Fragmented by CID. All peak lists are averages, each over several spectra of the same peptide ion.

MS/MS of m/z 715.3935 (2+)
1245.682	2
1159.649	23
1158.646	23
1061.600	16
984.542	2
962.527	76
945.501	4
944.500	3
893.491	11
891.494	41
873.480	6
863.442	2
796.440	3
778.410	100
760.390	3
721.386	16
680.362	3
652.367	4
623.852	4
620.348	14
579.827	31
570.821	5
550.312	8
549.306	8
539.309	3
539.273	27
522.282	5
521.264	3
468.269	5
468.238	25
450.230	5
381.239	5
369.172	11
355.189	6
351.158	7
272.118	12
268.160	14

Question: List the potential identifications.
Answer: (+42.01)-AASPVAIGTAVFQR
Assignment confidence: firm

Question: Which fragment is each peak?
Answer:
268.160 int(PVA)
272.118 b_3
351.158 b_4-H2O
355.189 int(ASPV)
369.172 b_4
381.239 int(PVAI)
468.238 b_5
521.264 b_6-H2O
539.273 b_6
539.309 int(PVAIGT)
549.306 y_4
570.821 y_11-H2O++
579.827 y_11++
620.348 y_5
652.367 b_7
721.386 y_6
760.390 y_7-H2O
778.410 y_7
863.442 b_10-H2O
873.480 y_8-H2O
891.494 y_8
945.501 y_9-NH3
962.527 y_9
1061.600 y_10
1158.646 y_11
1159.649 y_11 M+1
1245.682 y_12

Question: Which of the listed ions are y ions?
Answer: y4, y5, y6, y7, y8, y9, y10, y11 and y12.

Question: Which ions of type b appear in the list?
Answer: b3, b4, b5, b6 and b7.

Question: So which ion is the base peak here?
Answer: For m/z 778.410, the assignment is y_7: the last 7 residues (GTAVFQR), charge 1+.

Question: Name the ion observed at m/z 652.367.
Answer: Assignment for m/z 652.367: b_7, i.e. the first 7 residues (AASPVAI), charge 1+.